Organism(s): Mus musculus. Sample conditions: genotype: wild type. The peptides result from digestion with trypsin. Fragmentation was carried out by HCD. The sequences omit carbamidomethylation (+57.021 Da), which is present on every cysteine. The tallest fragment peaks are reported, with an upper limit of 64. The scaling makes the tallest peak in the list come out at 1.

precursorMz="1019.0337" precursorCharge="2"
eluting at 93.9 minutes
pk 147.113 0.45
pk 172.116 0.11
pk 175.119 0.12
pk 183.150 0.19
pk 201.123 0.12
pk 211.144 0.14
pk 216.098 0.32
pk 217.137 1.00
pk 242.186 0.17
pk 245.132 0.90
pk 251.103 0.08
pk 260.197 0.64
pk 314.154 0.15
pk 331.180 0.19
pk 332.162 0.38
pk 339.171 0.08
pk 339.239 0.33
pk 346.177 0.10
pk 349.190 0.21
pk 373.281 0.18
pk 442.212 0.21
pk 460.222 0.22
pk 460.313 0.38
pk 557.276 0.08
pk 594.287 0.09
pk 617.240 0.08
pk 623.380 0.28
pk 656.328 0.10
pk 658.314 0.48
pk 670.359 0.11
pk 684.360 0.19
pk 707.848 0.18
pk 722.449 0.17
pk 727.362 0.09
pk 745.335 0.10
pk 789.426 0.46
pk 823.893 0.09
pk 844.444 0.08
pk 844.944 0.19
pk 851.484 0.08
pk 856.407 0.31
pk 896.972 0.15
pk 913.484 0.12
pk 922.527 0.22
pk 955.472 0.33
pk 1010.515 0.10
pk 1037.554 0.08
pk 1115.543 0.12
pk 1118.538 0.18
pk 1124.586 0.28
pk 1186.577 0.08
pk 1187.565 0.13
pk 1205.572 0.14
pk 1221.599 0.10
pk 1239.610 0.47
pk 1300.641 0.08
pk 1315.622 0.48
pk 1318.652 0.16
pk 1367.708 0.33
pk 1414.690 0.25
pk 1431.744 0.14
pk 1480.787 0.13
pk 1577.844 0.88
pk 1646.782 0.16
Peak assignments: {"217.137": "a2", "245.132": "b2", "1577.844": "y14", "260.197": "y2", "1315.622": "b12", "658.314": "b12++", "1239.610": "y11", "789.426": "y14++", "147.113": "y1", "332.162": "b3", "460.313": "y4", "1367.708": "y12", "339.239": "internal PLK", "216.098": "internal SQ", "1124.586": "y10", "623.380": "y5", "1414.690": "b13", "922.527": "y8", "460.222": "b4", "442.212": "b4-H2O", "844.944": "y15-NH3++", "183.150": "internal PL-CO", "684.360": "y12++", "707.848": "b13++", "373.281": "y3", "242.186": "y2-H2O", "722.449": "y6", "1646.782": "b15-H2O", "896.972": "y16++", "314.154": "b3-H2O", "211.144": "internal PL", "1480.787": "y13", "201.123": "internal LS", "913.484": "b8", "1115.543": "b10", "670.359": "b6", "1010.515": "parent-NH3++", "656.328": "internal PLKDSD", "1221.599": "y11-H2O", "823.893": "b15-H2O++", "1186.577": "b11", "851.484": "y7", "1037.554": "y9", "557.276": "b5", "251.103": "internal YS", "844.444": "y15-H2O++"}
Leading candidate: MLSQPLKDSDAEVYSIIK 99%
PTMs: none | Chemical formula: C90H149N21O30S | Calculated mass: 2036.0500 Da | Backbone bonds with an ion: 16 of 17 | Protein: Serine hydroxymethyltransferase, cytosolic (Shmt1, P50431) | Measured neutral mass: 2036.053 Da | Residues the ladder does not order: M1-L2